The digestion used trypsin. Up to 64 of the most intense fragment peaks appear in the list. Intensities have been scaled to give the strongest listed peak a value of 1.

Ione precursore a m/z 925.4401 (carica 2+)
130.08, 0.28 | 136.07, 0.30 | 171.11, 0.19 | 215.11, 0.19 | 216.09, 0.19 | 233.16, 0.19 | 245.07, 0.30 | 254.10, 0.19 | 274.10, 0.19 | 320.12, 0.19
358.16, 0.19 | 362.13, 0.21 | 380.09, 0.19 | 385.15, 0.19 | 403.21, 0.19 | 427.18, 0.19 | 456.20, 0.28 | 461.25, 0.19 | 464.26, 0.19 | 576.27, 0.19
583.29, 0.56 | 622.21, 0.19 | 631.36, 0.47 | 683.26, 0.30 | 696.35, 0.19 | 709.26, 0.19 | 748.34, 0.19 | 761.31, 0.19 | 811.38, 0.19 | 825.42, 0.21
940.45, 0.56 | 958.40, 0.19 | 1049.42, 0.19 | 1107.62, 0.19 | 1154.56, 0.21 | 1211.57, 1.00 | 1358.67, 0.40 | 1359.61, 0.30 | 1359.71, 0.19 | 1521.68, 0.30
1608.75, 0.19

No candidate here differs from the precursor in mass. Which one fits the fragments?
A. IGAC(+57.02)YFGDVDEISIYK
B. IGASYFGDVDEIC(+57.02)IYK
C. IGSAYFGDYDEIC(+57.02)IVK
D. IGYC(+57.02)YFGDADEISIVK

Candidate B, IGASYFGDVDEIC(+57.02)IYK. The counts of b and y ions that match are 2 for A, 9 for B, 5 for C and 1 for D.

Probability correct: 99%
Identified fragments: {"y10": 1211.57, "y4": 583.29, "y7": 940.45, "y12": 1521.68, "y6": 825.42, "y9": 1154.56, "internal-DEI": 358.16, "internal-FGD": 320.12, "y13": 1608.75, "b2": 171.11, "b8": 811.38}